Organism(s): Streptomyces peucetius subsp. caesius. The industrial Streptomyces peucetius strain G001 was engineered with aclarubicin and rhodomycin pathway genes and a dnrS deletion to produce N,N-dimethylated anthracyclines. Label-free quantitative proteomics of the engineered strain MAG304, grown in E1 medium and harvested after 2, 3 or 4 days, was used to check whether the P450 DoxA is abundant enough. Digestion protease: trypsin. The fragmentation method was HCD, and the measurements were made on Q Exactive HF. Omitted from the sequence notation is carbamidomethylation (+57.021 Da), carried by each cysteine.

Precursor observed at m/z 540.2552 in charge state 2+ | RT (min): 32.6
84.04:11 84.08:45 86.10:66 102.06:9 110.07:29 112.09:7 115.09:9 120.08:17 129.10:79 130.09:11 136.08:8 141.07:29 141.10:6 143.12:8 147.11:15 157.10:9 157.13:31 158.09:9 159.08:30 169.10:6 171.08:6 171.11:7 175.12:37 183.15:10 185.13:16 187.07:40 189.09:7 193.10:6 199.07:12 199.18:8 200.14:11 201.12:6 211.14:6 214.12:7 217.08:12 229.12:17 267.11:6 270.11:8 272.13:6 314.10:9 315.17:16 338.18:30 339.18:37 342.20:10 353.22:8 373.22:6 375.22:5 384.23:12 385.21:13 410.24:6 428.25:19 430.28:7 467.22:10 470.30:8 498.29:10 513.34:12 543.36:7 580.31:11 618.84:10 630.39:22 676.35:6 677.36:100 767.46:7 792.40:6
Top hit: ADTDPLEYR, probability 99%
Elemental formula: C46H70N12O18 | Monoisotopic mass: 1078.4931 Da | Matched intensity: 40% | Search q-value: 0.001 | Protein: Multifunctional oxoglutarate decarboxylase/oxoglutarate dehydrogenase thiamine pyrophosphate-binding subunit/dihydrolipoyllysine-residue succinyltransferase subunit (OGH68_24680, A0ABY6IBF5) | Residues: 431-439 | Protein's organism: Streptomyces peucetius | Precursor neutral mass: 1078.496 Da | Termini: one end was not made by the enzyme | Order not shown by the fragments: A1-D2
Fragment ions: 175.12 is y1 +R, 338.18 is y2 +Y, 467.22 is y3 +E, 580.31 is y4 +L, 677.36 is y5 +P, 339.18 is y5^2+, 792.40 is y6 +D, 187.07 is b2 +AD, 158.09 is y1-NH3, 270.11 is b3-H2O, 159.08 is a2, 84.04 is imm. E-H2O, 86.10 is imm. L/I, 102.06 is imm. E, 112.09 is imm. R-NH3, 136.08 is imm. Y